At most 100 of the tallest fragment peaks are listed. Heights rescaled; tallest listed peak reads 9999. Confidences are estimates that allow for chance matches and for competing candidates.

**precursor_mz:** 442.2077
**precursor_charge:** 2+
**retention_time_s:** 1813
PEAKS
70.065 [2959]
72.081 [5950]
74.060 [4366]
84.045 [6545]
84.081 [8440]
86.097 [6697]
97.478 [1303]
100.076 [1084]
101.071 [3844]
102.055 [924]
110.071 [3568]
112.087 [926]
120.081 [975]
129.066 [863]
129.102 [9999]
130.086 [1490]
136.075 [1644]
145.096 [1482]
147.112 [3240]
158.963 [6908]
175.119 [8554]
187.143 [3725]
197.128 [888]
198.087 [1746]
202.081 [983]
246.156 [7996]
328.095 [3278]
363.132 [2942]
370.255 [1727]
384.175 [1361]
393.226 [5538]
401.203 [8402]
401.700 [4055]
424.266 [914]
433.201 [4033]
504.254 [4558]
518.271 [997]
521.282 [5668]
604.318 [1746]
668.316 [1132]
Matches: {"QSM(+15.99)QFAR": "99%"}
PTMs: oxidation on M3
Calculated monoisotopic mass: 882.4018 Da
Precursor error: -1.1 ppm
Bond coverage: 5 of 6
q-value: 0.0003
From protein: Ubiquitin domain-containing protein DSK2 (DSK2, P48510)
Position in protein: 212-218
Order taken from the database: Q1-S2
Peak annotations: 175.119 y(1), 246.156 y(2), 393.226 y(3), 521.282 y(4), 668.316 y(5), 363.132 b(3), 504.254 y(4)-NH3, 604.318 y(5)-CH4SO, 198.087 b(2)-H2O, 101.071 a(1), 433.201 precursor-H2O^2, 84.045 immonium Q-NH3, 112.087 immonium R-NH3, 120.081 immonium F

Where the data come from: Organism of origin: Saccharomyces cerevisiae. Sample details: material: whole cell lysate, affinity pulldown eluate; medium: YPD; time: mid-exponential phase. Proteolysis was carried out with trypsin. Instrument: Q Exactive.